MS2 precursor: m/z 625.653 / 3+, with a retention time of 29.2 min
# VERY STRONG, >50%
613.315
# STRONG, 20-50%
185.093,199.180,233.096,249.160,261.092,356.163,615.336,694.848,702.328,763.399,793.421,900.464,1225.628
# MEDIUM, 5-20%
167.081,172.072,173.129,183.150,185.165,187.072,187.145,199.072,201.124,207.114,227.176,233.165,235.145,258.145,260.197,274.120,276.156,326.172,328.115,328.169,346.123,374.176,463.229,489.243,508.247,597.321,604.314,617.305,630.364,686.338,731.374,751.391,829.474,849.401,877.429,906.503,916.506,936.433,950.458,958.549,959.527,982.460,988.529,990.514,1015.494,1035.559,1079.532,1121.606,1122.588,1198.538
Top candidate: EMILYPIDHPDKFEK
Confidence: confident, 99%
PTMs: none
Intensity explained: 41%
Cleavages seen: 8 of 14
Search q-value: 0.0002
Measured neutral mass: 1873.937 Da
Residues whose order the peaks leave open: E1-M2, P6-I7, P10-F13, E14-K15
Annotation: y2 276.156, y6 763.399, y7 900.464, y8 1015.494, y8++ 508.247, y10 1225.628, y10++ 613.315, y11++ 694.848, y12++ 751.391, b2 261.092, b3 374.176, y2-H2O 258.145, y10-H2O++ 604.314, y11-NH3++ 686.338, b3-H2O 356.163, a2 233.096, internal-PID 326.172, internal-PIDH 463.229

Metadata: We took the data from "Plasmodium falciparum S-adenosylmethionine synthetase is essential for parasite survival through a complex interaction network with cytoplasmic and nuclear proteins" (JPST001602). Conditions of this sample: organism: Plasmodium falciparum; strain: NF54; extract: streptavidin pull-down of biotinylated proteins; method: nanoLC-MS/MS Orbitrap Exploris 480 DDA positive mode. The protein sample was treated with trypsin for digestion. Fragmentation used: HCD.